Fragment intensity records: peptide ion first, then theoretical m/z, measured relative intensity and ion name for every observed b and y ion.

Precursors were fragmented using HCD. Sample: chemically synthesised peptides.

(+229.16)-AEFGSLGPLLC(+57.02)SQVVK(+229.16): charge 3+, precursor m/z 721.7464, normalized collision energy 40
- 301.207 (800) = b1
- 376.276 (10000) = y1
- 430.250 (1400) = b2
- 475.344 (7998) = y2
- 574.413 (3501) = y3
- 577.318 (1300) = b3
- 634.340 (1600) = b4
- 702.471 (800) = y4
- 721.372 (4600) = b5
- 721.934 (1600) = y11(2+)
- 789.503 (2100) = y5
- 834.456 (2600) = b6
- 891.477 (9302) = b7
- 949.534 (1700) = y6
- 988.530 (400) = b8
- 1062.618 (500) = y7
- 1101.614 (1700) = b9
- 1214.698 (900) = b10

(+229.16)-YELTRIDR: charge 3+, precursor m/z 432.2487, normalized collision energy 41
- 175.119 (8198) = y1
- 290.146 (1600) = y2
- 387.235 (800) = y6(2+)
- 393.234 (6099) = b1
- 403.230 (2400) = y3
- 446.758 (700) = b5(2+)
- 451.756 (600) = y7(2+)
- 522.276 (10000) = b2
- 560.814 (700) = b7(2+)
- 635.360 (2000) = b3
- 736.408 (1100) = b4

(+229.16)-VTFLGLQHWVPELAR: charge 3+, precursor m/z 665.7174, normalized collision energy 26
- 175.119 (714) = y1
- 359.240 (714) = y3
- 504.275 (5713) = y8(2+)
- 563.335 (10000) = b8(2+)
- 568.304 (714) = y9(2+)
- 585.336 (8569) = y5
- 656.374 (9287) = b9(2+)
- 684.404 (7144) = y6
- 690.439 (714) = b4
- 705.908 (9287) = b10(2+)
- 747.460 (3572) = b5
- 818.956 (1428) = b12(2+)
- 860.544 (2856) = b6
- 870.483 (7144) = y7
- 911.017 (714) = b14(2+)
- 988.603 (5713) = b7
- 1007.542 (2856) = y8

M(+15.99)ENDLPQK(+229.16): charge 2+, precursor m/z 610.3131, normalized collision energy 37
- 277.085 (1300) = b2
- 376.276 (2600) = y1
- 391.128 (500) = b3
- 504.334 (1200) = y2
- 506.155 (2700) = b4
- 601.387 (10000) = y3
- 714.471 (800) = y4
- 829.498 (500) = y5
- 943.541 (500) = y6

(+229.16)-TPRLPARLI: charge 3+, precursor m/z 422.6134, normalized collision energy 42
- 132.102 (1000) = y1
- 245.186 (600) = y2
- 285.192 (700) = y5(2+)
- 292.690 (5898) = b3(2+)
- 331.218 (10000) = b1
- 349.232 (1801) = b4(2+)
- 397.758 (500) = b5(2+)
- 401.287 (800) = y3
- 419.785 (1801) = y7(2+)
- 433.276 (1899) = b6(2+)
- 468.311 (1400) = y8(2+)
- 472.324 (1899) = y4
- 511.327 (200) = b7(2+)
- 569.377 (8599) = y5
- 584.372 (300) = b3
- 682.461 (1801) = y6
- 865.546 (300) = b6

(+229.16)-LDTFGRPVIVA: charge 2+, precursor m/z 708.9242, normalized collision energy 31
- 189.123 (1200) = y2
- 302.207 (200) = y3
- 343.254 (3101) = b1
- 458.281 (8301) = b2
- 460.264 (4900) = b6(2+)
- 498.329 (800) = y5
- 508.790 (200) = b7(2+)
- 558.324 (1700) = b8(2+)
- 559.329 (900) = b3
- 614.866 (6001) = b9(2+)
- 664.400 (10000) = b10(2+)
- 706.397 (1300) = b4
- 711.451 (600) = y7
- 763.419 (500) = b5
- 858.520 (600) = y8
- 919.520 (700) = b6
- 959.567 (4700) = y9
- 1074.594 (2400) = y10
- 1115.641 (200) = b8
- 1228.725 (400) = b9

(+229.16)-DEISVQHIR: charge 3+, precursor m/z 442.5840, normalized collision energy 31
- 175.119 (3000) = y1
- 213.135 (1200) = y3(2+)
- 277.164 (200) = y4(2+)
- 288.203 (2400) = y2
- 326.698 (700) = y5(2+)
- 345.197 (1200) = b1
- 370.214 (1000) = y6(2+)
- 425.262 (6899) = y3
- 474.240 (10000) = b2
- 491.277 (200) = y8(2+)
- 519.775 (300) = b7(2+)
- 553.320 (9702) = y4
- 587.324 (6001) = b3
- 652.389 (3000) = y5
- 674.356 (8799) = b4
- 739.421 (3000) = y6
- 773.424 (1400) = b5
- 901.483 (1200) = b6

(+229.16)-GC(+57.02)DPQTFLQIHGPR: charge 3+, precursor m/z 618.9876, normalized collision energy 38
- 175.119 (800) = y1
- 233.630 (1400) = y4(2+)
- 272.172 (800) = y2
- 287.192 (300) = b1
- 290.172 (300) = y5(2+)
- 329.193 (3799) = y3
- 354.201 (100) = y6(2+)
- 410.743 (300) = y7(2+)
- 447.222 (1000) = b2
- 466.252 (2800) = y4
- 484.277 (200) = y8(2+)
- 562.249 (10000) = b3
- 579.336 (1500) = y5
- 659.302 (500) = b4
- 707.395 (1801) = y6
- 787.361 (900) = b5
- 820.479 (1500) = y7
- 888.408 (400) = b6
- 967.547 (900) = y8
- 1035.477 (300) = b7
- 1068.595 (800) = y9
- 1148.561 (100) = b8

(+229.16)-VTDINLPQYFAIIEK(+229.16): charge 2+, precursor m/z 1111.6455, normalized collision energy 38
- 329.239 (3701) = b1
- 376.276 (5098) = y1
- 430.286 (1300) = b2
- 505.318 (3201) = y2
- 545.313 (10000) = b3
- 618.402 (3000) = y3
- 658.397 (2300) = b4
- 731.486 (1200) = y4
- 772.440 (6499) = b5
- 802.524 (1100) = y5
- 885.524 (3601) = b6
- 949.592 (800) = y6
- 982.577 (100) = b7
- 1110.636 (500) = b8
- 1112.655 (600) = y7
- 1240.714 (200) = y8
- 1273.699 (200) = b9
- 1337.767 (1700) = y9
- 1420.767 (100) = b10
- 1450.851 (100) = y10
- 1491.804 (100) = b11

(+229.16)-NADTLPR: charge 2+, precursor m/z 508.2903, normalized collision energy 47
- 175.119 (8701) = y1
- 272.172 (4500) = y2
- 344.213 (2000) = b1
- 385.256 (900) = y3
- 415.250 (1801) = b2
- 486.303 (5898) = y4
- 530.277 (10000) = b3
- 601.330 (600) = y5
- 631.325 (4099) = b4
- 744.409 (700) = b5

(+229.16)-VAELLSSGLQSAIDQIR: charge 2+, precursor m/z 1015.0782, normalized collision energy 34
- 175.119 (3333) = y1
- 329.239 (6665) = b1
- 400.276 (3333) = b2
- 416.262 (10000) = y3
- 529.318 (8335) = b3
- 531.289 (1666) = y4
- 642.402 (7500) = b4
- 755.486 (5835) = b5
- 802.442 (1666) = y7
- 842.518 (2500) = b6
- 929.551 (833) = b7
- 930.500 (833) = y8
- 986.572 (1666) = b8
- 1099.656 (1666) = b9
- 1100.606 (2500) = y10
- 1187.638 (2500) = y11
- 1227.715 (1666) = b10
- 1274.670 (5000) = y12
- 1387.754 (3333) = y13
- 1500.838 (1666) = y14
- 1613.895 (833) = b14
- 1629.881 (833) = y15
- 1700.918 (1666) = y16